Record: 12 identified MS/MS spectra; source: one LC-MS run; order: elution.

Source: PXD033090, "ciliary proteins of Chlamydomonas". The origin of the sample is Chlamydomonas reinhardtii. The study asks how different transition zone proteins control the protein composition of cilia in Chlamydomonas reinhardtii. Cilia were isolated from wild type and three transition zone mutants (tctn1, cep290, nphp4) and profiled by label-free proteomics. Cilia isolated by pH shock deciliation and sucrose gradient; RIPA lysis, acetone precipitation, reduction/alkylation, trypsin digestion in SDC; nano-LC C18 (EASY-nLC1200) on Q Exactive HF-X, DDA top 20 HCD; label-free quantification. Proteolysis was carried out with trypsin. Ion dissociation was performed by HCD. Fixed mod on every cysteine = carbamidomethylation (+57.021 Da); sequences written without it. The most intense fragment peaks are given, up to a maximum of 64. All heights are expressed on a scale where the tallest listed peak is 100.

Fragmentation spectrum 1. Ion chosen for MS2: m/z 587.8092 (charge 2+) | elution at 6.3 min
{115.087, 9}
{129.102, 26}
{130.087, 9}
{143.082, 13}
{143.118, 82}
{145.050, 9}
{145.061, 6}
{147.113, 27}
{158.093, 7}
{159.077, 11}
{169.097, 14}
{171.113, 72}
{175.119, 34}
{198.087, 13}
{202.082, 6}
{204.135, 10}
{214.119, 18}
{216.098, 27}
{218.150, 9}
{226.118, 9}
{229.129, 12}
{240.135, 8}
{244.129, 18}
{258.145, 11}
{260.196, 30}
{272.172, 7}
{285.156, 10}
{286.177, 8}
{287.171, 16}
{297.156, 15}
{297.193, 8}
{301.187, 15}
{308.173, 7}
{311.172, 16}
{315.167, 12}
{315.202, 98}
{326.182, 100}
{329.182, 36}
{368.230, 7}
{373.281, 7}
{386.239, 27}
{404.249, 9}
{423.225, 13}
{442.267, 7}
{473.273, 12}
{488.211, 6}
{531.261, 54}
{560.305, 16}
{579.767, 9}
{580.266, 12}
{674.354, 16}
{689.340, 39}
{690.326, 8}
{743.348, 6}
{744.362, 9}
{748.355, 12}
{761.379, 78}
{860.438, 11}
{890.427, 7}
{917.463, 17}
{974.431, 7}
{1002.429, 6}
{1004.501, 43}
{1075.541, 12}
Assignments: 129.102 is y1-H2O, 130.087 is y1-NH3, 143.118 is a2, 145.061 is internal-SG, 147.113 is y1, 159.077 is internal-AS, 169.097 is internal-AP, 171.113 is b2, 198.087 is internal-ASG-H2O, 202.082 is internal-SN, 216.098 is internal-ASG, 218.150 is y2, 226.118 is internal-SGV-H2O, 240.135 is b3-H2O, 244.129 is internal-SGV, 258.145 is b3, 287.171 is a4, 297.156 is b4-H2O, 297.193 is y3-H2O, 315.167 is b4, 315.202 is y3, 368.230 is y4-H2O, 386.239 is y4, 473.273 is y5, 560.305 is y6, 761.379 is y8, 917.463 is y10, 1004.501 is y11, 1075.541 is y12
Top hit: VASGVSNSSAPAK (secure)
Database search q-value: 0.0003; Protein's organism: Chlamydomonas reinhardtii; Measured neutral mass: 1173.604 Da

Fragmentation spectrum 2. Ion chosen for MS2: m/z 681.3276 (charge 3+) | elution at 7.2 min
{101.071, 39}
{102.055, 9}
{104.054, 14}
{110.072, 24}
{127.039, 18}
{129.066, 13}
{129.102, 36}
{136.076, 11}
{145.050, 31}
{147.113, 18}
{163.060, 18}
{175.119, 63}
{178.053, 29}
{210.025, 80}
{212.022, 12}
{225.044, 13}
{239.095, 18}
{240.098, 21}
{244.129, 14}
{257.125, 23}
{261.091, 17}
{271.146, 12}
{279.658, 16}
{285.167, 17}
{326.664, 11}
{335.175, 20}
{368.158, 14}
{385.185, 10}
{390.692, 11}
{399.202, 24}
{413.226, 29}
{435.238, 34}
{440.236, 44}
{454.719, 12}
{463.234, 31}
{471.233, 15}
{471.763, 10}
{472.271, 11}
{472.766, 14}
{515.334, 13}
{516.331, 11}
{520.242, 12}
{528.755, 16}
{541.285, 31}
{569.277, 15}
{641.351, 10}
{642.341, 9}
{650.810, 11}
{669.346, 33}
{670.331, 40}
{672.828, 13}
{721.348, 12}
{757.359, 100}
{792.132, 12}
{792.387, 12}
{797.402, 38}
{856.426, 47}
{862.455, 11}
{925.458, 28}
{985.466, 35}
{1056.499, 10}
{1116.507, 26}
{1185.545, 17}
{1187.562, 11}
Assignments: 101.071 is Q immonium, 102.055 is E immonium, 104.054 is M immonium, 110.072 is H immonium, 129.066 is internal-GA, 175.119 is y1, 257.125 is internal-QQ, 261.091 is internal-ME, 271.146 is b4^2+, 285.167 is b2, 326.664 is b5-NH3^2+, 335.175 is b5^2+, 385.185 is internal-QQQ, 390.692 is b6-NH3^2+, 399.202 is b6^2+, 413.226 is b3, 440.236 is y4, 454.719 is b7-NH3^2+, 463.234 is b7^2+, 520.242 is b8-NH3^2+, 528.755 is b8^2+, 541.285 is b4, 569.277 is y5, 641.351 is a5, 669.346 is b5, 670.331 is y6, 757.359 is y7, 797.402 is b6, 856.426 is y8, 925.458 is b7, 985.466 is y9, 1056.499 is b8, 1116.507 is y10, 1185.545 is b9
Top hit: RQQQQQQMEVSTEGAHR isolated at M+1 (secure)
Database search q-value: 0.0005; Measured neutral mass: 2040.961 Da (M+1 peak)

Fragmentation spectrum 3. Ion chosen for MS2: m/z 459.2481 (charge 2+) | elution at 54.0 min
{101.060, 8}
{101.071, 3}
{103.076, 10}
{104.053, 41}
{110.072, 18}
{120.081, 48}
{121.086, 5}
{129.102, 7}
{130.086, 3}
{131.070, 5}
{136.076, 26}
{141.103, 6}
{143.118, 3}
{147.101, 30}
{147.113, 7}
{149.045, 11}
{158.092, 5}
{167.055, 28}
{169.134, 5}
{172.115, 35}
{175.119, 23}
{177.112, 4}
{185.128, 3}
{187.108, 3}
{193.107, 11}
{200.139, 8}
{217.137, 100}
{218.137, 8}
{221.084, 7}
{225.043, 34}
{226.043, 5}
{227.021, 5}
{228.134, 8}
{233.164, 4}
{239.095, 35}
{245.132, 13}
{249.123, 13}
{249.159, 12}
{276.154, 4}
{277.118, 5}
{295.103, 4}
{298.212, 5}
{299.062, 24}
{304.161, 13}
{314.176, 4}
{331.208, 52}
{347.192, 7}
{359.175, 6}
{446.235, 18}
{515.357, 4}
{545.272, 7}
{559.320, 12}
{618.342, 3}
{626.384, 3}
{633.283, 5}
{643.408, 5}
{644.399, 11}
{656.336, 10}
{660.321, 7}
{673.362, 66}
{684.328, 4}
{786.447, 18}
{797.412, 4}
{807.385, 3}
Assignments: 104.053 is M immonium, 158.092 is y1-NH3, 175.119 is y1, 200.139 is internal-LN-CO, 217.137 is a2, 218.137 is a2 13C, 228.134 is internal-LN, 245.132 is b2, 331.208 is y3, 359.175 is b3, 446.235 is y4, 559.320 is y5, 656.336 is y6-NH3, 673.362 is y6, 786.447 is y7
Top hit: MLNIDGVR (secure)
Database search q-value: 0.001; Protein's organism: Chlamydomonas reinhardtii; Measured neutral mass: 916.482 Da

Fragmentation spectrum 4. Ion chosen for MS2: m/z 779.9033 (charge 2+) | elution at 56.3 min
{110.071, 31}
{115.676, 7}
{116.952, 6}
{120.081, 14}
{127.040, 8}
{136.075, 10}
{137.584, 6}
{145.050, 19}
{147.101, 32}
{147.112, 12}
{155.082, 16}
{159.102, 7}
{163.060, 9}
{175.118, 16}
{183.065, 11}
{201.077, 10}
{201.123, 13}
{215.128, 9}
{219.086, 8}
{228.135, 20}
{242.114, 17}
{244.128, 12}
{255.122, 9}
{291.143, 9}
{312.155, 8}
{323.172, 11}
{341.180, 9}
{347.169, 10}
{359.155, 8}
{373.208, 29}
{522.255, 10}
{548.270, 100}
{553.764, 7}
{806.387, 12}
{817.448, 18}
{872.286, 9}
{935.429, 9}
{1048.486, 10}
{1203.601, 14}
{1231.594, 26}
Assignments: 147.112 is y1, 155.082 is b2, 242.114 is b3, 323.172 is b4-H2O, 341.180 is b4, 373.208 is y3, 806.387 is y8, 935.429 is y9
Top hit: PGSVGLLEGSSTTPEK (probable)
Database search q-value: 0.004; Protein's organism: Chlamydomonas reinhardtii; Measured neutral mass: 1557.792 Da

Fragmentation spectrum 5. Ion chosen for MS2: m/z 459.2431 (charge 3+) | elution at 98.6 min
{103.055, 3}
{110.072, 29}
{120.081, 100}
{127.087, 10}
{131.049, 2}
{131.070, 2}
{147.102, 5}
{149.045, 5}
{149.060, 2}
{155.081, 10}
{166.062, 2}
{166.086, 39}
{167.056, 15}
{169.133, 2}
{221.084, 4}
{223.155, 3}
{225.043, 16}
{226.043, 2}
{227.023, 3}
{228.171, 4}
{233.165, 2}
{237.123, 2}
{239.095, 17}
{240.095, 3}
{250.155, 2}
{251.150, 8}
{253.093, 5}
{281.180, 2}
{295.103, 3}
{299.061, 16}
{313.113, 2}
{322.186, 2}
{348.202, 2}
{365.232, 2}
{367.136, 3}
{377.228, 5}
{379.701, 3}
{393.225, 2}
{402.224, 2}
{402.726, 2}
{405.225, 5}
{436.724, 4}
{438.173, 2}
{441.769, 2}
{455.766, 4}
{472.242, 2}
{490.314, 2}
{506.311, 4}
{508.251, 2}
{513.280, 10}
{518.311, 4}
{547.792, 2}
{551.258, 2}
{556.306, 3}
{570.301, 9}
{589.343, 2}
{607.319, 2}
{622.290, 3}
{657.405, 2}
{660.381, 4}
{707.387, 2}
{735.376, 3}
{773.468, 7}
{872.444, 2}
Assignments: 110.072 is H immonium, 120.081 is F immonium, 127.087 is a2, 155.081 is b2, 166.086 is y1, 223.155 is internal-LH-CO, 237.123 is y2, 250.155 is b3-H2O, 251.150 is internal-LH, 253.093 is internal-HD, 322.186 is internal-HLA, 348.202 is internal-PLH, 367.136 is internal-HDN, 377.228 is a4, 393.225 is internal-HLAA, 405.225 is b4, 438.173 is internal-HDNA, 455.766 is b9^2+, 490.314 is a5, 513.280 is b10^2+, 518.311 is b5, 570.301 is b11^2+, 589.343 is b6, 660.381 is b7, 773.468 is b8
Top hit: GPLHLAALHDNAF (secure)
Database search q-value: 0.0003; Protein's organism: Chlamydomonas reinhardtii; Measured neutral mass: 1374.707 Da

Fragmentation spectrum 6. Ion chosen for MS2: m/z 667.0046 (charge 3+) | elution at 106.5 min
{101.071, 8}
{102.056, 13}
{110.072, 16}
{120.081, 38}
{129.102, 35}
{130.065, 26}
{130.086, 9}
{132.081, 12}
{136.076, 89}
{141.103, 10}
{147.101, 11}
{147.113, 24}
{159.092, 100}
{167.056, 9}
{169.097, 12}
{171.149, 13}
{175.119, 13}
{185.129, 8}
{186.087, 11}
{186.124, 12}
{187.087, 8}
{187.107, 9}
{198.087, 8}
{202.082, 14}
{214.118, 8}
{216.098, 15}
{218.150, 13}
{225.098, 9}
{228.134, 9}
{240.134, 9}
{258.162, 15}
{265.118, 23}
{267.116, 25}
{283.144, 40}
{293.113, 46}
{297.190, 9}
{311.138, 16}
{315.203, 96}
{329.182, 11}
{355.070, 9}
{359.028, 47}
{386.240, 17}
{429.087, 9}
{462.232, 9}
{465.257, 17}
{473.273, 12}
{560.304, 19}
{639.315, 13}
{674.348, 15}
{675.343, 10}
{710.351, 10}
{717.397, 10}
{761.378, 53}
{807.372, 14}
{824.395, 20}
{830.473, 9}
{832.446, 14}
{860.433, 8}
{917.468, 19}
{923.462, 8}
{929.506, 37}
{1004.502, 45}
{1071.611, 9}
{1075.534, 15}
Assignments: 120.081 is F immonium, 129.102 is y1-H2O, 130.086 is y1-NH3, 136.076 is Y immonium, 141.103 is internal-AP-CO, 147.113 is y1, 169.097 is internal-AP, 185.129 is internal-LA, 186.087 is internal-AN, 186.124 is internal-NV-CO, 187.107 is internal-VS, 198.087 is internal-TN-H2O, 202.082 is internal-SN, 214.118 is internal-NV, 216.098 is internal-TN, 218.150 is y2, 228.134 is y5-H2O^2+, 240.134 is internal-APA, 283.144 is a2, 297.190 is y3-H2O, 311.138 is b2, 315.203 is y3, 329.182 is internal-TNL, 386.240 is y4, 473.273 is y5, 560.304 is y6, 639.315 is b5, 674.348 is y7, 710.351 is b6, 761.378 is y8, 807.372 is b7-NH3, 824.395 is b7, 917.468 is y10, 923.462 is b8, 1004.502 is y11, 1075.534 is y12
Top hit: YFTNLANVASGVSNSSAPAK isolated at M+1 (secure)
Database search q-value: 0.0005; Protein's organism: Chlamydomonas reinhardtii; Measured neutral mass: 1997.992 Da (M+1 peak)

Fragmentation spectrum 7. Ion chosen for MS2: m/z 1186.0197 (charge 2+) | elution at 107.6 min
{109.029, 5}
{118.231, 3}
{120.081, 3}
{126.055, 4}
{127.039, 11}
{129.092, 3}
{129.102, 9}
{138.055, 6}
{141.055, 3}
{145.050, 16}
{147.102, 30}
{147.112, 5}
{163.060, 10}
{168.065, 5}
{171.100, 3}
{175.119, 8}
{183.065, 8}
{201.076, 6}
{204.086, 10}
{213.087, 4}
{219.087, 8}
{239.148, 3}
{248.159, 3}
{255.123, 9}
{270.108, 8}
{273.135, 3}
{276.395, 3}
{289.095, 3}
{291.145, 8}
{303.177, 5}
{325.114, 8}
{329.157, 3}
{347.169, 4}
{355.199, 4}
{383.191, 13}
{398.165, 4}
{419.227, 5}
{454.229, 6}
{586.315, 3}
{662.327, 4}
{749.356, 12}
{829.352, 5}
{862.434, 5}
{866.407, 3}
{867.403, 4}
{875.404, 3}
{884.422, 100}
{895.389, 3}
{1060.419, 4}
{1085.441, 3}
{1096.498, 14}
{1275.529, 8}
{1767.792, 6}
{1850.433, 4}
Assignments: 175.119 is y1, 213.087 is b2, 270.108 is b3, 303.177 is y2, 355.199 is a4, 383.191 is b4, 454.229 is b5, 829.352 is b8, 866.407 is y8-H2O, 867.403 is y8-NH3, 884.422 is y8, 1096.498 is y10
Top hit: DPGLASCQCWVPDPPGSNEQR isolated at M+1 (probable)
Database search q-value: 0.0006; Protein's organism: Chlamydomonas reinhardtii; Measured neutral mass: 2370.025 Da (M+1 peak)

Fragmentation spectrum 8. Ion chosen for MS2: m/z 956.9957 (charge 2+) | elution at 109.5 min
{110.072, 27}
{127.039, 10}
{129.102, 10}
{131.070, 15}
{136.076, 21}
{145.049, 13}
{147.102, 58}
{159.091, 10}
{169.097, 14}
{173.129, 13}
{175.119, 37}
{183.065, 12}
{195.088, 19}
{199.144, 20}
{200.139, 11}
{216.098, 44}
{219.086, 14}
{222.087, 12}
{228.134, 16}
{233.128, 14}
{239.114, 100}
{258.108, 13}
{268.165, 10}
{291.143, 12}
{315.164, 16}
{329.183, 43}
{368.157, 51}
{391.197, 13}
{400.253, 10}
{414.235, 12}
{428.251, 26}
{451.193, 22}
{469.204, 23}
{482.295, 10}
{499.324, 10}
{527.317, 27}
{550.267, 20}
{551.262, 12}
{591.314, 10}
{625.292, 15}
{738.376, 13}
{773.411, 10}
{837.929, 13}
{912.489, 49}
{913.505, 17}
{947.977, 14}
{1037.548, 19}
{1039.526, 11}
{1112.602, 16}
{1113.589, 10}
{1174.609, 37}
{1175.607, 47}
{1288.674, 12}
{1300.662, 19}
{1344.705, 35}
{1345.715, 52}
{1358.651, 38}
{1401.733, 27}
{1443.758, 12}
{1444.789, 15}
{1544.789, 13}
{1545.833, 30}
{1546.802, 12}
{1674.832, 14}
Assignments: 110.072 is H immonium, 175.119 is y1, 239.114 is b2, 368.157 is b3, 451.193 is b4-H2O, 469.204 is b4, 550.267 is b5-H2O, 625.292 is b6, 738.376 is b7, 947.977 is parent-NH3^2+, 1037.548 is y8, 1174.609 is y9, 1175.607 is y9 13C, 1344.705 is y11, 1345.715 is y11 13C, 1443.758 is y12
Top hit: THETVGIHTELFQLMR isolated at M+1 (probable)
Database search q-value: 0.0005; Measured neutral mass: 1911.977 Da (M+1 peak)

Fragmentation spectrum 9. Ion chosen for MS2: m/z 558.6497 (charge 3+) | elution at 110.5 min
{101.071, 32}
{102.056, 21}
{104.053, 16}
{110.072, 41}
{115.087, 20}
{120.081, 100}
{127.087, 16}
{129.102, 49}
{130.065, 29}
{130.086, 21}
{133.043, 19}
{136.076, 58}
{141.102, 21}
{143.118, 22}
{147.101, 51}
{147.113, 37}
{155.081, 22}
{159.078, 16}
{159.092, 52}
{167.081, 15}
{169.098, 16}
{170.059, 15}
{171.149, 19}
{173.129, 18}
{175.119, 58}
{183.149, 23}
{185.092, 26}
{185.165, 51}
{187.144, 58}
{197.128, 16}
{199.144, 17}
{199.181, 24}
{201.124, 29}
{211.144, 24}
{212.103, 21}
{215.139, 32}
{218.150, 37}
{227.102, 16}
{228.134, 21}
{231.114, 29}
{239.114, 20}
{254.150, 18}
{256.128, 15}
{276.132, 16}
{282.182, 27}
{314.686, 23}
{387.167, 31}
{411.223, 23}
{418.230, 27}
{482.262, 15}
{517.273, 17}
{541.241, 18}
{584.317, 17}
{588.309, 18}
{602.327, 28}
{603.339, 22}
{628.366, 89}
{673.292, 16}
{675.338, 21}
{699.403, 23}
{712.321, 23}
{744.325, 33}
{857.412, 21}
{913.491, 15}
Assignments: 101.071 is a1, 102.056 is E immonium, 120.081 is F immonium, 129.102 is y1-H2O, 130.086 is y1-NH3, 147.113 is y1, 201.124 is y2-NH3, 218.150 is y2, 276.132 is b2, 282.182 is internal-APL, 314.686 is y6^2+, 387.167 is b3-NH3, 411.223 is internal-PLAE, 418.230 is y4, 482.262 is internal-PLAEA, 584.317 is b5-H2O, 602.327 is b5, 628.366 is y6, 699.403 is y7
Top hit: QFQVVVATTAPLAEAK isolated at M+1 (probable)
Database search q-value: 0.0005; Protein's organism: Chlamydomonas reinhardtii; Measured neutral mass: 1672.927 Da (M+1 peak)

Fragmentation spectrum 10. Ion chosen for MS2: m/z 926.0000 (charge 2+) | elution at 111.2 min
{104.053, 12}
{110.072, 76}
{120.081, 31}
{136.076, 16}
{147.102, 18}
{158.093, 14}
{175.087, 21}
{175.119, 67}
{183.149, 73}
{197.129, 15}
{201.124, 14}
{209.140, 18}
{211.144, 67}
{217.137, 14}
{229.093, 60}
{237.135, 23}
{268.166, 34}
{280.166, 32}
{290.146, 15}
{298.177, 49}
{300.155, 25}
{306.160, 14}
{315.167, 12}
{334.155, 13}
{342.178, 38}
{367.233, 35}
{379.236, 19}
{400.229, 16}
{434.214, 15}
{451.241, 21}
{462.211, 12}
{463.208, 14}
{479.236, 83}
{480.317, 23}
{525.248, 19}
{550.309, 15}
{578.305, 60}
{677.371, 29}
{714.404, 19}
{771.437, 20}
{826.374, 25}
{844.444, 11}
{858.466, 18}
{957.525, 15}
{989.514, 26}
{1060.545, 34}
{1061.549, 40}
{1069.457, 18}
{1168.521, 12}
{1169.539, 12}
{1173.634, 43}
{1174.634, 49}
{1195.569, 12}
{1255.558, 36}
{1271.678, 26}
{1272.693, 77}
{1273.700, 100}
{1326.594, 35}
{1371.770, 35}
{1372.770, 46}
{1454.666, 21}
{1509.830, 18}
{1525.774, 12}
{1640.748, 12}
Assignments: 104.053 is M immonium, 110.072 is H immonium, 158.093 is y1-NH3, 175.119 is y1, 229.093 is b2, 342.178 is b3, 451.241 is a4, 462.211 is b4-NH3, 479.236 is b4, 550.309 is a5, 578.305 is b5, 677.371 is b6, 771.437 is y7, 858.466 is y8, 989.514 is y9, 1060.545 is y10, 1061.549 is b10-H2O, 1173.634 is y11, 1174.634 is y11 13C, 1272.693 is y12, 1273.700 is y12 13C, 1371.770 is y13, 1372.770 is y13 13C
Top hit: NNLHVVLAMSPVGETLR isolated at M+1 (probable)
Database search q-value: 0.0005; Measured neutral mass: 1849.985 Da (M+1 peak)

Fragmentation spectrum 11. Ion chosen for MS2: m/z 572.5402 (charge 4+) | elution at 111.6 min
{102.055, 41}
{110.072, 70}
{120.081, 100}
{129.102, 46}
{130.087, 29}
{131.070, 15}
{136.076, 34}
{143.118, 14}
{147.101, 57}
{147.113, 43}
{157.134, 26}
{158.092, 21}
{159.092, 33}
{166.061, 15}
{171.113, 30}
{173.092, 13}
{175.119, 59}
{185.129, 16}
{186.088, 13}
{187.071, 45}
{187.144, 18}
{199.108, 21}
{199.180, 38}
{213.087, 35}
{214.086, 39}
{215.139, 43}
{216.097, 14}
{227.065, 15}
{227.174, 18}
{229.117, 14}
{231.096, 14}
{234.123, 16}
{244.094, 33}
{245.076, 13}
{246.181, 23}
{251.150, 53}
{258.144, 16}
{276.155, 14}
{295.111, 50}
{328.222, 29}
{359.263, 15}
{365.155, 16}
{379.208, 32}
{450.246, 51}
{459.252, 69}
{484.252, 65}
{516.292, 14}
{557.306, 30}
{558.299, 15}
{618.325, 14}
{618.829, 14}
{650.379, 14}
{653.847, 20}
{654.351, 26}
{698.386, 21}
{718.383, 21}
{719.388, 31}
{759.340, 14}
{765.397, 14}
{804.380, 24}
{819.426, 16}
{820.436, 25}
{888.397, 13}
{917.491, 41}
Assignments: 102.055 is E immonium, 110.072 is H immonium, 120.081 is F immonium, 129.102 is y1-H2O, 130.087 is y1-NH3, 147.113 is y1, 251.150 is b2, 258.144 is y2-H2O, 276.155 is y2, 379.208 is b3, 450.246 is b4, 618.325 is y10^2+, 618.829 is y10^2+ 13C, 653.847 is y11^2+, 654.351 is y11^2+ 13C
Top hit: LHQAPDSTEALDELDKFVEK isolated at M+2 (probable)
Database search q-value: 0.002; Protein's organism: Chlamydomonas reinhardtii; Measured neutral mass: 2286.132 Da (M+2 peak)

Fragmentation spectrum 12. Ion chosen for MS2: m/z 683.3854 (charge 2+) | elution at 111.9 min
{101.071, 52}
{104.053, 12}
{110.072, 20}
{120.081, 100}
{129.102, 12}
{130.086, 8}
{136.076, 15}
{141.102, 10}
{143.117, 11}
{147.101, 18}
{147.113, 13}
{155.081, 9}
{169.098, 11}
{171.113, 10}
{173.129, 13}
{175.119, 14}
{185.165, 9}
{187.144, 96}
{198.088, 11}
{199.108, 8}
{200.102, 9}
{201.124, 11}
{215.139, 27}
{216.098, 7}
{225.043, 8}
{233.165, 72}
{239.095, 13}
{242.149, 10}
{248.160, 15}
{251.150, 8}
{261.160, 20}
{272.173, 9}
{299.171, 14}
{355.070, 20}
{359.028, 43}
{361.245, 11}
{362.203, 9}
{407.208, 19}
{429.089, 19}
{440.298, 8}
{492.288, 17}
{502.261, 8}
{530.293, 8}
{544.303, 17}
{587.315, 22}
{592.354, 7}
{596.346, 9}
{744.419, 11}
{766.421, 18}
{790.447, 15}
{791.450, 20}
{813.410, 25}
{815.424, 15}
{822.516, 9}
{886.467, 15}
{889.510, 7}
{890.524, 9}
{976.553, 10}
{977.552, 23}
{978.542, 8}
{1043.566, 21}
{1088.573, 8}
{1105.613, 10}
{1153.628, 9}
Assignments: 101.071 is Q immonium, 104.053 is M immonium, 120.081 is F immonium, 129.102 is y1-H2O, 130.086 is y1-NH3, 147.113 is y1, 233.165 is a2, 248.160 is y2, 261.160 is b2, 299.171 is internal-VAQ, 361.245 is y3, 492.288 is y4, 790.447 is y7, 791.450 is y7 13C, 889.510 is y8, 976.553 is y9, 977.552 is y9 13C
Top hit: FLQSVAQVMLTK isolated at M+1 (probable)
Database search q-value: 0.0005; Protein's organism: Chlamydomonas reinhardtii; Measured neutral mass: 1364.756 Da (M+1 peak)